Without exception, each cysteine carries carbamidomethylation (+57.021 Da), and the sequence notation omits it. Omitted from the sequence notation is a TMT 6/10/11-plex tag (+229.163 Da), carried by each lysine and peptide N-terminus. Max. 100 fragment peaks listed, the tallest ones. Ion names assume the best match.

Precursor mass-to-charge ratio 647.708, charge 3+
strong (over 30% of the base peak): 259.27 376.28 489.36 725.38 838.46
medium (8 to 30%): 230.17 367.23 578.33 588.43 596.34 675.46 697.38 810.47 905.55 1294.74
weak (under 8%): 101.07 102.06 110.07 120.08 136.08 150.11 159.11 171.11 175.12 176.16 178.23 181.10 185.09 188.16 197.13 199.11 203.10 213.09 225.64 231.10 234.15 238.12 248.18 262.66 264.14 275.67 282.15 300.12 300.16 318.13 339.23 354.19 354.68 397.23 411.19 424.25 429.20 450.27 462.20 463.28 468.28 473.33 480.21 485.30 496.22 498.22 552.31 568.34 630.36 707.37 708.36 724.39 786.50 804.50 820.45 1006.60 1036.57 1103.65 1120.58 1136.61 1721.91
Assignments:
  101.07 imm(Q)
  102.06 imm(E)
  110.07 imm(H)
  171.11 internal-PT-CO
  181.10 internal-PT-H2O
  185.09 internal-TT-H2O
  199.11 internal-PT
  203.10 internal-TT
  213.09 internal-TE-H2O
  225.64 b2-H2O^2
  230.17 tag ion
  231.10 internal-TE
  282.15 internal-PTT-H2O
  300.12 internal-TES-H2O
  300.16 internal-PTT
  318.13 internal-TES
  339.23 a1
  354.19 b4-H2O^2
  354.68 b4-NH3^2
  367.23 b1
  376.28 y1
  429.20 internal-PTTE
  450.27 b2-H2O
  468.28 b2
  489.36 y2
  568.34 a3
  578.33 b3-H2O
  588.43 y3
  596.34 b3
  675.46 y4
  697.38 a4
  707.37 b4-H2O
  725.38 b4
  786.50 y5-H2O
  804.50 y5
  810.47 a5
  820.45 b5-H2O
  838.46 b5
  905.55 y6
  1006.60 y7
  1036.57 b7
  1103.65 y8
  1120.58 b8-NH3
Sequence: HTQEIPTTESVIK
Confidence: 50%
Could also be: HTQELPTTESVIK - 50%
I/L variants: identical fragment masses.
Precursor neutral mass: 1940.102 Da

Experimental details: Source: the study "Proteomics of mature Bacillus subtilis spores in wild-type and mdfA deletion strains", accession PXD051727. The sample comes from Bacillus subtilis PY79. Sample details: strain: PY79; material: mature spores; extract: high pH reversed-phase peptide fraction; fraction: 3. Enzyme: trypsin. Instrument for these spectra: Orbitrap Fusion.